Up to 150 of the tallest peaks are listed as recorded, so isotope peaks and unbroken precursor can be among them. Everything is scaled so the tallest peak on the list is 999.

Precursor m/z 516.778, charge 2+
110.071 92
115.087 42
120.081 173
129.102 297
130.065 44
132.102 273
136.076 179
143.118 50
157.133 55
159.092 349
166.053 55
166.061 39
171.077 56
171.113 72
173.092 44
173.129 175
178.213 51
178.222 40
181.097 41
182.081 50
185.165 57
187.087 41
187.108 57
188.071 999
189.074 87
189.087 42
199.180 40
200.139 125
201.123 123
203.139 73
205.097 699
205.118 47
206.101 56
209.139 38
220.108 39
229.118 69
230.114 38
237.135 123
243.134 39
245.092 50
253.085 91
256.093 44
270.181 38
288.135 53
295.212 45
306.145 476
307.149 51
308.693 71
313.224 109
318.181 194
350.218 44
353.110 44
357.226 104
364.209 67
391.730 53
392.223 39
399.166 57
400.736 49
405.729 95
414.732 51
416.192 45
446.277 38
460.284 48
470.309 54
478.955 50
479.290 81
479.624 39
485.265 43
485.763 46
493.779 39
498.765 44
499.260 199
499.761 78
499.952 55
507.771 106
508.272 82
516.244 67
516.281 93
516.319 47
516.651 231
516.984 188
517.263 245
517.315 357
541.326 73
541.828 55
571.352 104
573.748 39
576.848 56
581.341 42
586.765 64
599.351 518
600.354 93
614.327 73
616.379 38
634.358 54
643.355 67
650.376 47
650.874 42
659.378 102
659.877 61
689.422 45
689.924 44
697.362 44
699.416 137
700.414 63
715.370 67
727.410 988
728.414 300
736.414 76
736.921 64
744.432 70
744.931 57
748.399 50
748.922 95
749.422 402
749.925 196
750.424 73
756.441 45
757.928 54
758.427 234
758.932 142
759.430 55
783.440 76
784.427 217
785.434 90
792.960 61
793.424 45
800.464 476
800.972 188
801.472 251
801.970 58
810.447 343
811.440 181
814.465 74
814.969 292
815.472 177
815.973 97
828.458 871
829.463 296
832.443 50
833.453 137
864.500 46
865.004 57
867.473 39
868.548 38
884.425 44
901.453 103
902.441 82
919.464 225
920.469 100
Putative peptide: ISRLEQTW (firm, 99%)
Mods: none
Cleavages seen: 7 of 7
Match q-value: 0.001
Protein's organism: Homo sapiens
Neutral mass: 1031.541 Da
Residues the ladder does not order: none
Interpreted peaks:
- Imm-W, 159.092
- a2, 173.129
- y1-H2O, 187.087
- b2, 201.123
- y1, 205.097
- y1 iso1, 206.101
- int. QT, 230.114
- int. LE, 243.134
- y2-H2O, 288.135
- y2, 306.145
- y2 iso1, 307.149
- b3, 357.226
- b6^2+, 364.209
- b7-H2O^2+, 405.729
- b7^2+, 414.732
- y3-H2O, 416.192
- b4, 470.309
- parent-H2O^2+, 507.771
- parent-H2O^2+ iso1, 508.272
- b5-H2O, 581.341
- b5, 599.351
- b5 iso1, 600.354
- a6, 699.416
- a6 iso1, 700.414
- b6, 727.410
- b6 iso1, 728.414
- a7, 800.464
- a7 iso1, 801.472
- b7-H2O, 810.447
- b7, 828.458
- b7 iso1, 829.463
- y7-H2O, 901.453
- y7-NH3, 902.441
- y7, 919.464
- y7 iso1, 920.469

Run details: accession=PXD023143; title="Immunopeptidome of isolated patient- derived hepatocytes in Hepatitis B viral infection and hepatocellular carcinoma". The biological material was derived from Homo sapiens. No enzymatic digestion preceded the measurement of these peptides. The fragmentation method was HCD, and the measurements were made on Orbitrap Fusion Lumos.